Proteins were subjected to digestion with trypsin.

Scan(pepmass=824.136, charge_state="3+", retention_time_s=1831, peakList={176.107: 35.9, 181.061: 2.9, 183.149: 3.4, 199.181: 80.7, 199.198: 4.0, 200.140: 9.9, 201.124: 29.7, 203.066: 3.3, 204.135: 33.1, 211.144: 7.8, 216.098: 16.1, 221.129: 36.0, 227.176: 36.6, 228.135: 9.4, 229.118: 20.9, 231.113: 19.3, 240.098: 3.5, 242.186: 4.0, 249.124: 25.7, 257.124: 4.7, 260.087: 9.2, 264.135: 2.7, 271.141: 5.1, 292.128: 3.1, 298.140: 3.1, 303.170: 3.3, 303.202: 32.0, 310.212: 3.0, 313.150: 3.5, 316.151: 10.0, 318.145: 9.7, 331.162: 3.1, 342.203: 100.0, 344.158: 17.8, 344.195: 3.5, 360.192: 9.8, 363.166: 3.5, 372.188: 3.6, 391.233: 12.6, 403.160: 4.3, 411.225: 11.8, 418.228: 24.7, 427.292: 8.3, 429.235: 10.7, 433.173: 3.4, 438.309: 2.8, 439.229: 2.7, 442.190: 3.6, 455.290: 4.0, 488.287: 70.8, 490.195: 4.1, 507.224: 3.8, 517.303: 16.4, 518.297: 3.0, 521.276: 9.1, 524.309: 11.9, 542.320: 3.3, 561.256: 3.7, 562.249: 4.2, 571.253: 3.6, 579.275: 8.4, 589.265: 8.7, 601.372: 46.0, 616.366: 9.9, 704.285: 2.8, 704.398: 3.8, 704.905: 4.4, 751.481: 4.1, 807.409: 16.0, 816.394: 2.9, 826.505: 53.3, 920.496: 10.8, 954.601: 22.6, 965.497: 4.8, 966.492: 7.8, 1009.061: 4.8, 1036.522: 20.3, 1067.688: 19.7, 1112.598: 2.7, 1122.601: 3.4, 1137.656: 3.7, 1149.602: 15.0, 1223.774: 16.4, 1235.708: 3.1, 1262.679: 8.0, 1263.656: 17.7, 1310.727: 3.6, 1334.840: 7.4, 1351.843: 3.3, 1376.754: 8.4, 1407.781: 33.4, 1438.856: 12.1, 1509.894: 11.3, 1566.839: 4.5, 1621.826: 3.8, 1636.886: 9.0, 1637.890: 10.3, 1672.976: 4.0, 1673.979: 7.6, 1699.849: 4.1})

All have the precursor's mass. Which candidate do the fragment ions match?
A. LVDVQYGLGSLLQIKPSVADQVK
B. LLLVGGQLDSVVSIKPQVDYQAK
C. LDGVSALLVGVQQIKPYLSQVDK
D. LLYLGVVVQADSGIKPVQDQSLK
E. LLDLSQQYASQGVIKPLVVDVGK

E, i.e. LLDLSQQYASQGVIKPLVVDVGK.

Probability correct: 99%
Fragment matches: 342.203 [b(3)+], 199.181 [a(2)+], 826.505 [y(8)+], 227.176 [b(2)+], 204.135 [y(2)+], 303.202 [y(3)+], 418.228 [y(4)+], 954.601 [y(9)+], 1067.688 [y(10)+], 344.158 [int(SQQ)], 1223.774 [y(12)+], 517.303 [y(5)+], 1438.856 [y(14)+], 524.309 [b(5)-H2O+], 1509.894 [y(15)+], 429.235 [int(LDLS)], 316.151 [int(DLS)], 616.366 [y(6)+], 427.292 [a(4)+], 1673.979 [y(16)+ isotope], 455.290 [b(4)+], 1672.976 [y(16)+], 507.224 [int(SQQY)], 372.188 [int(SQGV)], 363.166 [int(QYA)], 1122.601 [y(21)++], 1351.843 [y(13)+], 542.320 [b(5)+], 298.140 [int(DLS-H2O)], 1235.708 [parent++], 310.212 [int(PLV)], 518.297 [y(5)+ isotope], 438.309 [int(VIKP)]
Probably mixed in: FTSDGVNIAGTPPPRPFDIPPFK/3 at m/z 824.10, with 249.124 [b(2)+], 391.233 [y(3)+], 488.287 [y(4)+], 601.372 [y(5)+], 1310.727 [y(11)+], 1407.781 [y(12)+], 1636.886 [y(15)+]